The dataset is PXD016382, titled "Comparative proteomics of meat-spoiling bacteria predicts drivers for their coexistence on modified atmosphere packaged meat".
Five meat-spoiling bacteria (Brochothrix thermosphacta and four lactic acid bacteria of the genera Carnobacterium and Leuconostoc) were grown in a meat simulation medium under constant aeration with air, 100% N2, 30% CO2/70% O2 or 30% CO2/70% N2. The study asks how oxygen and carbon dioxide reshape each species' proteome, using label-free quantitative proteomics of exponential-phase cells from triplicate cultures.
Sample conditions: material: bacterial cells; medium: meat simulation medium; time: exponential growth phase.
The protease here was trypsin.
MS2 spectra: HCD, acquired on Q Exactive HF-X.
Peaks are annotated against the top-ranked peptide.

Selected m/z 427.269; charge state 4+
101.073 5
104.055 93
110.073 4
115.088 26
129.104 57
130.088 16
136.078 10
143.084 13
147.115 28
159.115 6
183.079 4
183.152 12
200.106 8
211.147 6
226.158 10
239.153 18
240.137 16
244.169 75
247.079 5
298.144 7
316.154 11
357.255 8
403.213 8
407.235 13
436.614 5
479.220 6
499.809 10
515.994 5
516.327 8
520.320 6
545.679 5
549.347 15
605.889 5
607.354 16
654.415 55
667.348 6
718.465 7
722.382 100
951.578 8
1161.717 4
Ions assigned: 147.115 -> y1 +K | 357.255 -> y3 +PI | 499.809 -> y9^2+ | 549.347 -> y10^2+ +V | 605.889 -> y11^2+ +I | 654.415 -> y12^2+ +P | 436.614 -> y12^3+ | 718.465 -> y13^2+ +K | 545.679 -> y15^3+ +AQ | 143.084 -> b2 +AA | 951.578 -> b9 | 1161.717 -> b11 +PI | 129.104 -> y1-H2O | 130.088 -> y1-NH3 | 240.137 -> b5-NH3^2+ | 115.088 -> a2 | 101.073 -> Q immonium
Likeliest peptide: AAQKPIVSRPITSPIK
Conf.: strong, 90%
Competing matches: AAQKPIVSRPITSIPK (very weak, 5%)
Two adjacent residues could be the other way round.
Explained intensity: 39%
Backbone bonds with an ion: 11 of 15